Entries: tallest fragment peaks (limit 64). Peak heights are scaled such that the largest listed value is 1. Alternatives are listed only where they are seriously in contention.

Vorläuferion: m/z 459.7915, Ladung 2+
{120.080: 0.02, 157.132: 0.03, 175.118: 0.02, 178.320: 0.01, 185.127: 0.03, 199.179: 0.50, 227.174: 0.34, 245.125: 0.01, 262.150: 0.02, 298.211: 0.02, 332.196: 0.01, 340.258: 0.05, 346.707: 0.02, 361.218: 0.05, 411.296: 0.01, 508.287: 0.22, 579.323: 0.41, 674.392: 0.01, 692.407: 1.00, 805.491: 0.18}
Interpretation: ILLAFVSR
Estimated confidence: 99%
Theoretical neutral mass: 917.5698 Da
Error: -1.5 ppm
Bonds covered: 7 of 7
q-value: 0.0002
Residues the ladder does not order: none
Fragment annotation: y(6) (692.407), a(2) (199.179), y(5) (579.323), b(2) (227.174), y(4) (508.287), y(7) (805.491), b(3) (340.258), y(3) (361.218), internal LA (185.127), internal LA-CO (157.132), y(1) (175.118), internal LLA (298.211), y(2) (262.150), y(6)++ (346.707), immonium F (120.080), internal LAF (332.196), b(4) (411.296), y(6)-H2O (674.392), y(2)-NH3 (245.125)

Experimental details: Species in the dataset: Yarrowia lipolytica and Rhodotorula toruloides. Conditions of this sample: strain: IFO0880; material: cells; method: label-free data-dependent acquisition, Orbitrap Fusion Lumos. The enzyme used for digestion was trypsin. The method of fragmentation was HCD.